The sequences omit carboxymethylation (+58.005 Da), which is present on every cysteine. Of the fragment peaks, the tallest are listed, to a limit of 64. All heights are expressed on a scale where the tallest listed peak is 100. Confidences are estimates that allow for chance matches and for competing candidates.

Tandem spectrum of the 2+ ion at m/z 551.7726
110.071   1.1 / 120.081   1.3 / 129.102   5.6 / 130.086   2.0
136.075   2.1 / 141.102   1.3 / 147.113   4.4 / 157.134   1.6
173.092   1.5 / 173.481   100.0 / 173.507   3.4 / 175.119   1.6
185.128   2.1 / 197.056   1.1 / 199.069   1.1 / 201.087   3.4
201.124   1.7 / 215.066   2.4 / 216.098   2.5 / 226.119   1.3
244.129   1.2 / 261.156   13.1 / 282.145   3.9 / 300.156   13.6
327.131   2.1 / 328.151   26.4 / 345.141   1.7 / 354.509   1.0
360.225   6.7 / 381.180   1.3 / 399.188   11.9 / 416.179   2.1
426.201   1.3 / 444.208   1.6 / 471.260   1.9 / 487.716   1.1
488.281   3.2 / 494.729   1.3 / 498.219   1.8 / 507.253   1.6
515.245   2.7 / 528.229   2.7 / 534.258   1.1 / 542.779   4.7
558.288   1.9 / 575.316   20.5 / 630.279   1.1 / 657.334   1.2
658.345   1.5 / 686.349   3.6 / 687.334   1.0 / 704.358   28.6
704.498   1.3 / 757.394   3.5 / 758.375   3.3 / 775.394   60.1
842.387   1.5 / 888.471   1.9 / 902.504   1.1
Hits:
1. [Formyl]-ADIAESQVNK (very likely, 85%)
Modified residues: formylation on the N-terminus | Theoretical neutral mass: 1101.5302 Da | Error: +0.4 ppm | Matched intensity: 62% | Bonds covered: 8 of 9 | Observed mass: 1101.531 Da
Marked peaks: y7+ 775.394, y6+ 704.358, b3+ 328.151, y5+ 575.316, a3+ 300.156, y2+ 261.156, b4+ 399.188, y3+ 360.225, y1-H2O+ 129.102, y1+ 147.113, y6-H2O+ 686.349, int(AE) 201.087, y7-NH3+ 758.375, y4+ 488.281, b5+ 528.229, int(SQ) 216.098, b2+ 215.066, int(AESQ) 416.179, int(ESQ-H2O) 327.131, int(IA) 185.128, y1-NH3+ 130.086, y4-NH3+ 471.260, y8+ 888.471, y5-NH3+ 558.288, int(ESQ) 345.141, int(IA-CO) 157.134, int(ESQV) 444.208, int(AE-CO) 173.092, b8+ 842.387, b4-H2O+ 381.180, y2-NH3+ 244.129, b2-H2O+ 197.056, y6-NH3+ 687.334

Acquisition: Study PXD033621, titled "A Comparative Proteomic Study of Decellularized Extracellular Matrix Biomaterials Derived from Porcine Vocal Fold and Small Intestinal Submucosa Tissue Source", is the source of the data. The sample was taken from Sus scrofa. Sample conditions: material: vocal fold; treatment: decellularized. The digest was prepared with trypsin. The measurements were made on Orbitrap Fusion.